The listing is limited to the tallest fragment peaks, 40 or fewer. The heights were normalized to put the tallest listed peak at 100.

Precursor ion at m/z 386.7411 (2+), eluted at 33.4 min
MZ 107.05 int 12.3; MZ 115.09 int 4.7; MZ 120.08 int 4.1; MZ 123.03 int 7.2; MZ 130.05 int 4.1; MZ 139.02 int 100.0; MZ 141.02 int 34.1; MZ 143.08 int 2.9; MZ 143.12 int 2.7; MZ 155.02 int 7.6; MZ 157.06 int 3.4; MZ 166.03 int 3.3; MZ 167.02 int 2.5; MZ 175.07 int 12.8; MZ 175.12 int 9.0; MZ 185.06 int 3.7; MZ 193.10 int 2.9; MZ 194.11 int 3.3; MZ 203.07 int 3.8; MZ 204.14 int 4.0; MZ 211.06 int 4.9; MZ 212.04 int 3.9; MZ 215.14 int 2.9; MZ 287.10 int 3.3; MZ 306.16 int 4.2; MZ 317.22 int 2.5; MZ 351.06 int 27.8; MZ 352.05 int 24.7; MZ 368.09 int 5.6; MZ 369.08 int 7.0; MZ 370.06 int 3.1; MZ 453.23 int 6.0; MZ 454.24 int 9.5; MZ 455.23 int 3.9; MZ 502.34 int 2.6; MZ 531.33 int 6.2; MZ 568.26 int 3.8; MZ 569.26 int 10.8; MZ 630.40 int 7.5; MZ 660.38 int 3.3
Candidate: AAGATILR (very likely, 90%)
Chemical formula: C33H61N11O10
Calculated monoisotopic mass: 771.4603 Da
Intensity explained: 7%
Bonds covered: 3 of 7
Neutral mass: 771.468 Da
Residues the ladder does not order: G3-A4, T5-L7
Assigned peaks: {"115.09": "a2", "143.08": "b2", "175.12": "y1", "502.34": "y4", "630.40": "y6"}

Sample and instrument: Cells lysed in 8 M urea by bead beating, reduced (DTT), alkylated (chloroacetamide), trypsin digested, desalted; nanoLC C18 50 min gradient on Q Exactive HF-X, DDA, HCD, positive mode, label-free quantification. The sample: material: bacterial cells; medium: meat simulation medium; time: exponential growth phase. Proteins were cut into peptides with trypsin. How were the spectra acquired? On Q Exactive HF-X, using HCD.